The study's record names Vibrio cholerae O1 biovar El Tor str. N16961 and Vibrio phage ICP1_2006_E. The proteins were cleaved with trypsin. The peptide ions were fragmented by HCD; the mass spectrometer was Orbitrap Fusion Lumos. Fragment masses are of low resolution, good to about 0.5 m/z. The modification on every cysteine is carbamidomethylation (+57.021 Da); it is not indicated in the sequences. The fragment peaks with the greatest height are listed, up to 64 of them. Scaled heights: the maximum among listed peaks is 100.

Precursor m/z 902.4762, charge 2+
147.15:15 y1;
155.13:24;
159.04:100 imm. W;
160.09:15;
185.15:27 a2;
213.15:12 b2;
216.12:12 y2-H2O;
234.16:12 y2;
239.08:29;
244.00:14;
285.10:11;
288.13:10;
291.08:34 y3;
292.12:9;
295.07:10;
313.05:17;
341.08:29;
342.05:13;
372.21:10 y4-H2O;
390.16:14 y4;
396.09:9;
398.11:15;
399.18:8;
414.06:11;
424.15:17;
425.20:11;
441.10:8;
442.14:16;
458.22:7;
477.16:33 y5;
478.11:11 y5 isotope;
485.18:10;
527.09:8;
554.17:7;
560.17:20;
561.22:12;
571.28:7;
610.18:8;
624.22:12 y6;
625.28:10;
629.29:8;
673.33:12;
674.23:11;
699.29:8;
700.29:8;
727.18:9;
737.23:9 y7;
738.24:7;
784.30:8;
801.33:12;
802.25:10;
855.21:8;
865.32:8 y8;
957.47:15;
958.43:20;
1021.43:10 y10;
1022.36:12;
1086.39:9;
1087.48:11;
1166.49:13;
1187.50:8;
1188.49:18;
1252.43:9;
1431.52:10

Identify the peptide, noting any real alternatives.
VIPGWTEGVQLM(ox)SVGSK [almost certain]

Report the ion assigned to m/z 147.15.
The peak at m/z 147.15 is y1: the last residue (K), charge 1+.

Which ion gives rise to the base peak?
The annotation at m/z 159.04 is imm. W, which stands for the immonium ion of tryptophan.

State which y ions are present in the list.
y1, y2, y3, y4, y5, y6, y7, y8 and y10.